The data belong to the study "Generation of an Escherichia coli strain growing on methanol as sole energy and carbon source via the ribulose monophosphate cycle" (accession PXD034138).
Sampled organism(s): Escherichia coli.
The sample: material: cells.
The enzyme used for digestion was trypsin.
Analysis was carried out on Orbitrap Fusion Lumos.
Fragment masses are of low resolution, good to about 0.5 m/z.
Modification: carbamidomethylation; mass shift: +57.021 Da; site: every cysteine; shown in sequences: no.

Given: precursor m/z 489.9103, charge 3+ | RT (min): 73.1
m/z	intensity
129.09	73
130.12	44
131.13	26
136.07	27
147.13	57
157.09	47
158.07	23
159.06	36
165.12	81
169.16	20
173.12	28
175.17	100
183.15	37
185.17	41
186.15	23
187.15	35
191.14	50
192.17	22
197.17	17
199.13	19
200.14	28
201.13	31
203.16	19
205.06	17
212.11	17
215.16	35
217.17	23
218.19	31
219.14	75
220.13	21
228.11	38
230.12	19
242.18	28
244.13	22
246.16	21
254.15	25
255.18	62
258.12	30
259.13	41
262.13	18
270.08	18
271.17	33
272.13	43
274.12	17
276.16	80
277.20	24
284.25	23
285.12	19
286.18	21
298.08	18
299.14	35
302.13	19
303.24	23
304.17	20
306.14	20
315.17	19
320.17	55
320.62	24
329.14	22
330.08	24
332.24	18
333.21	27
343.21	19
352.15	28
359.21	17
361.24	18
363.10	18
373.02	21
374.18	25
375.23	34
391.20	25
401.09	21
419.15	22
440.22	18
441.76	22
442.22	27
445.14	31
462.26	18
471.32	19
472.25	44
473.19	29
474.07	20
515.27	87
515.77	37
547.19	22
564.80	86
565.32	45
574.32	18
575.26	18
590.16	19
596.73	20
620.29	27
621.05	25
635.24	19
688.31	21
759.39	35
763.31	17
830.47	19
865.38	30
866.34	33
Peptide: FQVFGADAM[Oxidation]RGPR
Match probability: 99%
Elemental formula: C64H98N20O18S; Precursor mass error: +0.1 ppm; Matched intensity: 14%; Backbone bonds with an ion: 7 of 12; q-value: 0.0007; Protein's organism: Escherichia coli; Measured neutral mass: 1466.709 Da
Annotation:
175.17	y1
272.13	y2
329.14	y3
352.15	y6(2+)
445.14	y8(2+)
547.19	y10(2+)
596.73	y11(2+)
276.16	b2
375.23	b3
157.09	y1-H2O